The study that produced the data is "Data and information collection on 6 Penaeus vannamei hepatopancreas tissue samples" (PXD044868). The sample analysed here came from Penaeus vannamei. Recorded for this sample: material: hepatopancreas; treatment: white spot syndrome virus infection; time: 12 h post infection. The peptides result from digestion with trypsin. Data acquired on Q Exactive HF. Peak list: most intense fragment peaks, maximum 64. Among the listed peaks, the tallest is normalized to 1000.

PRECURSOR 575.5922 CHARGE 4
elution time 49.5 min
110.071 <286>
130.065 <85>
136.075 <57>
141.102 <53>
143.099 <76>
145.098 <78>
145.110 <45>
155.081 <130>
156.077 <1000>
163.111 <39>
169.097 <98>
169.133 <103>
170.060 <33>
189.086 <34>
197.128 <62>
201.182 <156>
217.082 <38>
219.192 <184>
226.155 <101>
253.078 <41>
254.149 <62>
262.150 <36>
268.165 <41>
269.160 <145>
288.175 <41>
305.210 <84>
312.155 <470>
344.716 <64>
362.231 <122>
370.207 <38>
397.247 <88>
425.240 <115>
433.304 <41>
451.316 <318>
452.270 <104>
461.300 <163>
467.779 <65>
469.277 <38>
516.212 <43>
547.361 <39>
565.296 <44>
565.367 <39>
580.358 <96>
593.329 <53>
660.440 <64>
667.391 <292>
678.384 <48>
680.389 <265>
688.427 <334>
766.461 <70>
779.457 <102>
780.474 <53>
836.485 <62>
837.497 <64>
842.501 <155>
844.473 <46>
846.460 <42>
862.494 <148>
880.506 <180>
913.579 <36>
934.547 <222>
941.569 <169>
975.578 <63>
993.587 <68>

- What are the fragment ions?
  451.32 -> y1 +K[iTRAQ8plex], 580.36 -> y2 +E, 667.39 -> y3 +S, 766.46 -> y4 +V, 837.50 -> y5 +A, 934.55 -> y6 +P, 467.78 -> y6++, 362.23 -> b1 +[iTRAQ8plex]-G, 461.30 -> b2 +V, 688.43 -> b4 +NL, 842.50 -> b6 +PG, 941.57 -> b7 +V, 433.30 -> a2, 913.58 -> a7, 254.15 -> internal PGV, 268.17 -> internal LPG, 312.16 -> internal PVD, 425.24 -> internal PVDL, 565.30 -> internal PGVPVD, 593.33 -> internal PVDLPA, 305.21 -> whole tag

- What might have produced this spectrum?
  {"[iTRAQ8plex]-GVNLPGVPVDLPAVSEK[iTRAQ8plex]": 0.99}

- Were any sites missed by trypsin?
  None.

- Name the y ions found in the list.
  y1, y2, y3, y4, y5 and y6.